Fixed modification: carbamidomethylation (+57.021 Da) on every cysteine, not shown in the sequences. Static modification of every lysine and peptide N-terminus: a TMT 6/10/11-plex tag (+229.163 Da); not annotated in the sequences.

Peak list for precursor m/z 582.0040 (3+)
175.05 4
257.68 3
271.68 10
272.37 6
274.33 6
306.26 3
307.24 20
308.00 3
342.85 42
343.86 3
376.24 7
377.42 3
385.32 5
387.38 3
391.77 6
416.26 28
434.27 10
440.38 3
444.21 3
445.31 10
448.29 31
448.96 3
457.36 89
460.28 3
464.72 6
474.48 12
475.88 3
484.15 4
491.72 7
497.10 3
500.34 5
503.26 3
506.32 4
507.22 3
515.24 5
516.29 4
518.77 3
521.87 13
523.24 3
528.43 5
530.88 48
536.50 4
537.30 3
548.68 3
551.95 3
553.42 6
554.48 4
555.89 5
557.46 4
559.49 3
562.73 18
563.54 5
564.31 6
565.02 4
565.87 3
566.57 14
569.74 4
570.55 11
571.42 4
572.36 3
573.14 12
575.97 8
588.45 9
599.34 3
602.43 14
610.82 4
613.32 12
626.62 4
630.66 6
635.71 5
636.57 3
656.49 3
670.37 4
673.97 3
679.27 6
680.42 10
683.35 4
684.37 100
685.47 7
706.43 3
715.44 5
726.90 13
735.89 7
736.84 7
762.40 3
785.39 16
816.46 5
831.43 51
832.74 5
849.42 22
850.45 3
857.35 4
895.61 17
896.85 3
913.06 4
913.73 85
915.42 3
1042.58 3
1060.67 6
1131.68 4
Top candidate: TNPAAFPTLQSLVR (almost certain, 99%)
Modifications: only the fixed ones | Molecular formula: C76[13C]4H131N20[15N]O22 | Monoisotopic mass: 1742.9882 Da | Intensity explained: 66% | Bond coverage: 12 of 13 | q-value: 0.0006
Ion assignments: y2+ at 274.33, y3+ at 387.38, y4+ at 474.48, y5+ at 602.43, y6+ at 715.44, y7+ at 816.46, y8+ at 913.73, y8++ at 457.36, y9+ at 1060.67, y9++ at 530.88, y10+ at 1131.68, y10++ at 566.57, b2+ at 445.31, b3++ at 271.68, b4+ at 613.32, b4++ at 307.24, b5+ at 684.37, b5++ at 342.85, b6+ at 831.43, b6++ at 416.26, b13++ at 785.39, y8-H2O+ at 895.61, y8-H2O++ at 448.29, y9-H2O++ at 521.87, b9-H2O++ at 562.73, b12-H2O++ at 726.90, b5+ isotope at 685.47

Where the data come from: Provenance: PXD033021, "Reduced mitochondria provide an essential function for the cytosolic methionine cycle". The sample analysed here came from Paratrimastix pyriformis. The sample: material: cells; tmt channels: differential centrifugation subcellular fractions (LOPIT). Proteins were cut into peptides with trypsin. MS instrument: Orbitrap Fusion | fragmentation: CID. Fragments were measured at unit resolution, so match them within 0.5 m/z.